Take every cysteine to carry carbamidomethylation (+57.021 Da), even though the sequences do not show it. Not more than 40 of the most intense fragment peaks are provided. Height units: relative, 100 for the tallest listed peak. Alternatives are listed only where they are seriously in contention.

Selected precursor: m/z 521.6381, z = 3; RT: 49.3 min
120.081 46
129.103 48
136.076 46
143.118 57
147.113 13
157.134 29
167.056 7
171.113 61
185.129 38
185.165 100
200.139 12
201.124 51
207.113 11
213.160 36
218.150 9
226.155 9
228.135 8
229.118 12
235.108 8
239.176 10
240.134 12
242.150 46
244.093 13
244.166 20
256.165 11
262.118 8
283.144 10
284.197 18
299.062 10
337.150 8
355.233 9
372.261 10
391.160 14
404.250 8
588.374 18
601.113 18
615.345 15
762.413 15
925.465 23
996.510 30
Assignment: VIAVALAYFNEKPK 0.99
Modified residues: none | Theoretical neutral mass: 1561.8868 Da | Mass error: +3.6 ppm | Bond coverage: 9 of 13 | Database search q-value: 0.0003 | Source protein: DUF4105 domain-containing protein (TPHV1_310011, A0A0B7GXR2) | Neutral mass: 1561.892 Da | Residues whose order the peaks leave open: V1-I2, V4-L6, N10-E11
What each peak is: a2 (185.165) | internal-AV (171.113) | internal-AV-CO (143.118) | y1-H2O (129.103) | y4-H2O 2+ (242.150) | immonium F (120.081) | immonium Y (136.076) | internal-IA (185.129) | b2 (213.160) | y8 (996.510) | internal-IA-CO (157.134) | y7 (925.465) | y2 (244.166) | b3 (284.197) | y5 (615.345) | y6 (762.413) | internal-FNE (391.160) | internal-NE (244.093) | y1 (147.113) | internal-ALA (256.165) | internal-AY-CO (207.113) | y3 (372.261) | y3-NH3 (355.233) | y2-H2O (226.155) | internal-FN (262.118) | internal-AY (235.108)

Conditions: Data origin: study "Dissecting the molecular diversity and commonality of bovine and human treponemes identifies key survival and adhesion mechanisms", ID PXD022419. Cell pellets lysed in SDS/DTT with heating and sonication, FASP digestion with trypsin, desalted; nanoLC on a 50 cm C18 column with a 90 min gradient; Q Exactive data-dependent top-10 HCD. Digestion protease: trypsin. Instrument used: Q Exactive.